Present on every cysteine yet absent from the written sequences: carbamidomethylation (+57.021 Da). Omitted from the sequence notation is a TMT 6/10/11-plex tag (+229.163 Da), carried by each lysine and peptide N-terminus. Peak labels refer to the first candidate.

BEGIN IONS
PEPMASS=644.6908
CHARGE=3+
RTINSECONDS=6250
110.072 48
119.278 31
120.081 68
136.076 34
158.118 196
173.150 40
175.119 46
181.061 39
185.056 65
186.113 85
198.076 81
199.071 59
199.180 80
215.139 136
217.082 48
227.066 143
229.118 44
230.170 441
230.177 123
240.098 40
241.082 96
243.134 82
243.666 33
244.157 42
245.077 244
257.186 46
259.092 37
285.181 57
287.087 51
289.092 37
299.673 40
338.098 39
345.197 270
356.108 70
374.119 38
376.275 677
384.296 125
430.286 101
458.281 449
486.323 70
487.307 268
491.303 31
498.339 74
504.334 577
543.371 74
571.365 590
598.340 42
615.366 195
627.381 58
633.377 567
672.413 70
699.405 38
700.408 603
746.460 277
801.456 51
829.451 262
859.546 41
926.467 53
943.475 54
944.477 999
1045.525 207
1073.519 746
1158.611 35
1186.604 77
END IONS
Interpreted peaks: y1 = 376.275; y2 = 504.334; y3 = 633.377; y4 = 746.460; y5 = 859.546; b1 = 345.197; b2 = 458.281; b3 = 571.365; b4 = 700.408; b5 = 829.451; b6 = 944.477; b7 = 1073.519; b8 = 1186.604; y2-H2O = 486.323; y2-NH3 = 487.307; y2-NH3^2 = 244.157; y3-H2O = 615.366; b6-H2O = 926.467; a2 = 430.286; a3 = 543.371; a4 = 672.413; a5 = 801.456; a7 = 1045.525; a8 = 1158.611; LE-CO internal = 215.139; ED-CO internal = 217.082; ED-H2O internal = 227.066; EE-H2O internal = 241.082; LE internal = 243.134; ED internal = 245.077; EE internal = 259.092; EED-H2O internal = 356.108; EED internal = 374.119; tag ion = 230.170
Peptide call: DLLEEDELLEQK
Estimated confidence: 99%
Molecular formula: C79[13C]8H144N16[15N]2O30
Explained intensity: 83%
Cleavages seen: 11 of 11
Source protein: Tyrosine-protein phosphatase non-receptor type 23 (PTPN23, Q9H3S7)
Organism: Homo sapiens
Neutral mass: 1931.051 Da
Order taken from the database: none

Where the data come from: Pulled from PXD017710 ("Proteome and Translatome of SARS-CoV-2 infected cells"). The material is from Homo sapiens. Experimental condition: run type: fraction series; material: cells; fraction: 1. Digestion protease: trypsin. Measured on Q Exactive HF (HCD).